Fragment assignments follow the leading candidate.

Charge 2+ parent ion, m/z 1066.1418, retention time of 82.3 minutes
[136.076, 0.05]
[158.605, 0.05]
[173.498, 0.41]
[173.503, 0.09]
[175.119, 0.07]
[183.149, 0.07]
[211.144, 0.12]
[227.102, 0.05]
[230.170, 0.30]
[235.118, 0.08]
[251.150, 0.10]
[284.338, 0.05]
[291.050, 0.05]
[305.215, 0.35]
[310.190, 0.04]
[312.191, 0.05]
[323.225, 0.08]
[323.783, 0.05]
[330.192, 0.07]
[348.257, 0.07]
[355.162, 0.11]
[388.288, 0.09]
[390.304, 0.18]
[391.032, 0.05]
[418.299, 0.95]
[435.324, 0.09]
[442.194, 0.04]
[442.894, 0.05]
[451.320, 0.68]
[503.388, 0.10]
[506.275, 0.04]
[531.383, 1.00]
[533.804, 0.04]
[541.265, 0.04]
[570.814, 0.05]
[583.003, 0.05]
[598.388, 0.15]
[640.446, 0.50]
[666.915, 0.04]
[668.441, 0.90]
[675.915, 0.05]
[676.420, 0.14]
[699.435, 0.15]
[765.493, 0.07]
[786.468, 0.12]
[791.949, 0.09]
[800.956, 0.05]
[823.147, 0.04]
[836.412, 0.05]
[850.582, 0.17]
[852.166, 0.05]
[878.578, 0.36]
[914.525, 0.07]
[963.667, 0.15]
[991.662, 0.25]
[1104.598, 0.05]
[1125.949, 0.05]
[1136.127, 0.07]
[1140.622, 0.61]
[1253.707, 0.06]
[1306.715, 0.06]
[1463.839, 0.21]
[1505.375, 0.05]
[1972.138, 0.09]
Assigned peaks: 451.320 = y1 +K(tmtpro), 598.388 = y2 +F, 699.435 = y3 +T, 786.468 = y4 +S, 914.525 = y5 +Q, 1140.622 = y7 +PE, 570.814 = y7^2+, 1253.707 = y8 +I, 1463.839 = y10 +PI, 800.956 = y11^2+ +H, 418.299 = b1 +(tmtpro)-L, 531.383 = b2 +L, 668.441 = b3 +H, 765.493 = b4 +P, 878.578 = b5 +I, 991.662 = b6 +I, 791.949 = y11-H2O^2+, 390.304 = a1, 503.388 = a2, 640.446 = a3, 850.582 = a5, 963.667 = a6, 183.149 = int. PI-CO, 211.144 = int. PI, 227.102 = int. PE, 235.118 = int. HP, 251.150 = int. LH, 355.162 = int. PEQ, 442.194 = int. PEQS, 305.215 = intact tag
Assignment: (tmtpro)-LLHPIIPEQSTFK(tmtpro)
ID confidence: 99%
PTMs: a TMTpro tag on the N-terminus and a TMTpro tag on K13 | Theoretical neutral mass: 2130.2698 Da | Error: -0.4 ppm | Bonds covered: 11 of 12 | Source protein: Protein SGT1 homolog (Sugt1, B0BN85) | Location: 195-207 | Organism: Rattus norvegicus

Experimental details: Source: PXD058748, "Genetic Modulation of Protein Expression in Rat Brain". The sample is from Rattus norvegicus. Conditions of this sample: material: whole brain. Protein digestion was performed with trypsin. Instrument used: Orbitrap Fusion. Fragmentation used: HCD.